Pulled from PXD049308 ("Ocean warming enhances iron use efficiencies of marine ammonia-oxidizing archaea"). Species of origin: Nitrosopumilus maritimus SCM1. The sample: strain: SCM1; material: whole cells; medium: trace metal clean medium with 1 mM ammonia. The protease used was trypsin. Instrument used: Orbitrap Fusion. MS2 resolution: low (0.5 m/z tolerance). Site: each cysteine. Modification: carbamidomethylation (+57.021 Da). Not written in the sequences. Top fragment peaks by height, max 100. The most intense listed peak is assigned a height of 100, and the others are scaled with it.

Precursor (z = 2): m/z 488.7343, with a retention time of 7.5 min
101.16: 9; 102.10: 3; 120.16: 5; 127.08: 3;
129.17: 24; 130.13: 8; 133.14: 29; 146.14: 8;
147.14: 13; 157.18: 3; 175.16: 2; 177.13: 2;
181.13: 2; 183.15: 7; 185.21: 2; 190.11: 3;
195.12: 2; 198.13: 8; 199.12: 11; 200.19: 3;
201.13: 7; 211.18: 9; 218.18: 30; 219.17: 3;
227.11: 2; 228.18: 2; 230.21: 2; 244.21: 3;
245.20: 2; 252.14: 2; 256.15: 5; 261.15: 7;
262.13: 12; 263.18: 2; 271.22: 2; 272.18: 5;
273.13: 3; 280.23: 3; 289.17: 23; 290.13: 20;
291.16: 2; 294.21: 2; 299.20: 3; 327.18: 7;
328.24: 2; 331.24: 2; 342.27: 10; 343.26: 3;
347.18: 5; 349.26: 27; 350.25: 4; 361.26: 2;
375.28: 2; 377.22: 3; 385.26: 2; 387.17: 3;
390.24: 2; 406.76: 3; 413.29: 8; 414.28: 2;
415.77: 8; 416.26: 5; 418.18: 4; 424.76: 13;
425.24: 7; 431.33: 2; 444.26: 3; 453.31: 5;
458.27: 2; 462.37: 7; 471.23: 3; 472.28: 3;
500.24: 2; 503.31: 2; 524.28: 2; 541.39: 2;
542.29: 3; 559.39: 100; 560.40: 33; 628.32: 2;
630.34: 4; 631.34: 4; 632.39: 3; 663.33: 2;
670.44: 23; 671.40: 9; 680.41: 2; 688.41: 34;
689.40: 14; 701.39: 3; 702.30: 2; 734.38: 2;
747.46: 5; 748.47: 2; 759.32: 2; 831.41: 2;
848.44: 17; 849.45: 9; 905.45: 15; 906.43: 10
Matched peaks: 101.16 a2, 129.17 b2 or y1-H2O, 147.14 y1, 201.13 y2-NH3, 218.18 y2, 261.15 a3, 280.23 y5^2, 289.17 b3, 349.26 y3, 350.25 y3+i, 418.18 b4, 424.76 y7^2, 462.37 y4, 541.39 y5-H2O, 542.29 y5-NH3, 559.39 y5, 560.40 y5+i, 628.32 b6, 670.44 y6-H2O, 688.41 y6, 689.40 y6+i, 759.32 b7, 848.44 y7, 849.45 y7+i, 905.45 y8, 906.43 y8+i
Proposed sequence: AGCEPIMAK
Reliability: high
Calculated monoisotopic mass: 975.4518 Da
Intensity explained: 58%
Protein match: Elongation factor 2 (fusA, A9A4F5)
Residues: 470-478
Taxon: Nitrosopumilus maritimus
Neutral mass: 975.454 Da
Order not shown by the fragments: none